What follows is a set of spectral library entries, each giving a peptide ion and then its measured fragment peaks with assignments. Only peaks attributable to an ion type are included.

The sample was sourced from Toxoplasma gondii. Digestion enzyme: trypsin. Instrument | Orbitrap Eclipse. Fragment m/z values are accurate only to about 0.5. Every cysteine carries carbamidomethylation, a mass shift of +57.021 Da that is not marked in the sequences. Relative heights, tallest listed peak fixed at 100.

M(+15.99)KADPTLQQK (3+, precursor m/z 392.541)
[
1) 86.11 / 73 "immonium L/I"
2) 129.18 / 81 "y1-H2O"
3) 147.12 / 37 "y1"
4) 257.17 / 54 "y2-H2O"
5) 258.22 / 71 "b2-H2O or y2-NH3"
6) 275.40 / 55 "y2"
7) 347.20 / 22 "b3"
8) 385.32 / 56 "y3-H2O"
9) 403.24 / 18 "y3"
10) 444.26 / 14 "b4-H2O"
11) 462.27 / 100 "b4"
12) 463.25 / 30 "b4+i"
13) 516.34 / 72 "y4"
14) 517.34 / 21 "y4+i"
15) 559.30 / 13 "b5"
16) 617.43 / 20 "y5"
17) 660.40 / 14 "b6"
]
Match confidence: 0.99

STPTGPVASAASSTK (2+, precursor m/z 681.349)
[
1) 147.11 / 9 "y1"
2) 161.20 / 6 "a2"
3) 171.15 / 10 "b2-H2O"
4) 189.10 / 6 "b2"
5) 268.18 / 32 "b3-H2O"
6) 422.29 / 8 "y4"
7) 426.21 / 5 "b5-H2O"
8) 459.78 / 9 "y10^2"
9) 488.52 / 9 "y11^2"
10) 493.29 / 8 "y5"
11) 513.41 / 63 "a6"
12) 523.32 / 8 "b6-H2O"
13) 538.92 / 8 "y12^2"
14) 564.53 / 9 "y6"
15) 587.51 / 100 "y13^2"
16) 651.45 / 17 "y7"
17) 672.69 / 15 "parent-H2O^2"
18) 722.43 / 14 "y8"
19) 723.47 / 6 "y8+i"
20) 821.57 / 5 "y9"
21) 918.58 / 23 "y10"
22) 919.59 / 10 "y10+i"
23) 975.66 / 31 "y11"
24) 976.68 / 16 "y11+i"
25) 1076.68 / 18 "y12"
26) 1077.65 / 8 "y12+i"
27) 1173.73 / 13 "y13"
28) 1174.80 / 6 "y13+i"
]
Match confidence: 0.99